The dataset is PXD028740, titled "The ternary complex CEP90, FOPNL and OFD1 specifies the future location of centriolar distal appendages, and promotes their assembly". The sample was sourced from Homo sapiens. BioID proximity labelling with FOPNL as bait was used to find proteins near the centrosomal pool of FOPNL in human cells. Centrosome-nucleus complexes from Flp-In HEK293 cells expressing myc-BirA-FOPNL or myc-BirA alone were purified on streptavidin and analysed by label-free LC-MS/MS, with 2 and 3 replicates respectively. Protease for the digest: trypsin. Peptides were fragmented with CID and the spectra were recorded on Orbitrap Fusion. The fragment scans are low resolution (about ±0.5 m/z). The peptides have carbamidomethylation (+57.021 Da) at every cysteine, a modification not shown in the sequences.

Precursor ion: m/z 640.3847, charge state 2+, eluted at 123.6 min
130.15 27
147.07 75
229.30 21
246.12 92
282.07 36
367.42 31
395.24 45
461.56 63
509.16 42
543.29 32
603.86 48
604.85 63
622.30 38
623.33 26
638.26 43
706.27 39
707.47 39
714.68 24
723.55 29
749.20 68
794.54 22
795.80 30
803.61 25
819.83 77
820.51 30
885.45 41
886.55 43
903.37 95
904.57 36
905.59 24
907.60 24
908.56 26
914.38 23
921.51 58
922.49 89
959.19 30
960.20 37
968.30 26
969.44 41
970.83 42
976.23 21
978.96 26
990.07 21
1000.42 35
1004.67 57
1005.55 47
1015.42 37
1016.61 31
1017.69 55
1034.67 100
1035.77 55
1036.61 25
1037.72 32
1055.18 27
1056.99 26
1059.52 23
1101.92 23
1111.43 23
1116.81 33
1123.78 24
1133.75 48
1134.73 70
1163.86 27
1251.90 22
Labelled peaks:
147.07	y1 +Q
246.12	y2 +V
885.45	y8
282.07	b3 +APL
395.24	b4 +I
820.51	b8
921.51	b9 +T
1034.67	b10 +I
1133.75	b11 +V
1035.77	b10 isotope
Call: APLIPTLNTIVQ
Match confidence: 0.99
Modified residues: none | Calculated monoisotopic mass: 1278.7547 Da | Mass error: +0.1 ppm | Bond coverage: 6 of 11 | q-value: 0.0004 | From protein: Transmembrane protein 209 (TMEM209, Q96SK2) | Protein positions: 388-399